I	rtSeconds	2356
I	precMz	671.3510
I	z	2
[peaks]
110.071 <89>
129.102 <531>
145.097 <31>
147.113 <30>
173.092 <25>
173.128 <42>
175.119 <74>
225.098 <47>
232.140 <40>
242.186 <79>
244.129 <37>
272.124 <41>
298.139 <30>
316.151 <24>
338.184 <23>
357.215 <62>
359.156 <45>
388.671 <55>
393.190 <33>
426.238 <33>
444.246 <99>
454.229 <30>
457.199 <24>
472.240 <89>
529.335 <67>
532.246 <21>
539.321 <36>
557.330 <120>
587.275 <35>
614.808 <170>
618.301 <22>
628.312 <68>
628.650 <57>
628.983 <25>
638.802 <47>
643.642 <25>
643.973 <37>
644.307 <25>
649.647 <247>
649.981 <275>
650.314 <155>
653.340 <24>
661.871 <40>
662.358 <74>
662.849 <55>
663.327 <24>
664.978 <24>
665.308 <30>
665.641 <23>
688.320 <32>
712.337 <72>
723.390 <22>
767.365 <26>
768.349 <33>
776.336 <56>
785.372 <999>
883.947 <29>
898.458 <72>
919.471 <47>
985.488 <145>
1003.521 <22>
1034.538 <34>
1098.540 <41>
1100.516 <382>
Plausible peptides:
1. IKDSLPTGSMHR, 99%
Formula: C56H96N18O18S
Calculated mass: 1340.6871 Da
Precursor error: +0.3 ppm
Explained intensity: 50%
Observed mass: 1340.687 Da
Matched peaks:
| m/z | ion |
|---|---|
| 175.12 | y1 |
| 587.28 | y5 |
| 688.32 | y6 |
| 785.37 | y7 |
| 393.19 | y7^2 |
| 898.46 | y8 |
| 985.49 | y9 |
| 1100.52 | y10 |
| 614.81 | y11^2 |
| 242.19 | b2 |
| 357.22 | b3 |
| 444.25 | b4 |
| 557.33 | b5 |
| 767.37 | y7-H2O |
| 768.35 | y7-NH3 |
| 426.24 | b4-H2O |
| 539.32 | b5-H2O |
| 529.34 | a5 |
| 244.13 | internal-KD |
| 298.14 | internal-DSL-H2O |
| 316.15 | internal-DSL |
| 110.07 | immonium H |

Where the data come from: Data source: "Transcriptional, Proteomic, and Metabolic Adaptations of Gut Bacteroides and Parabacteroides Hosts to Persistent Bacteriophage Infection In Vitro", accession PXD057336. The enzyme used for digestion was trypsin. Instrument: Orbitrap Exploris 480 (fragmentation by HCD).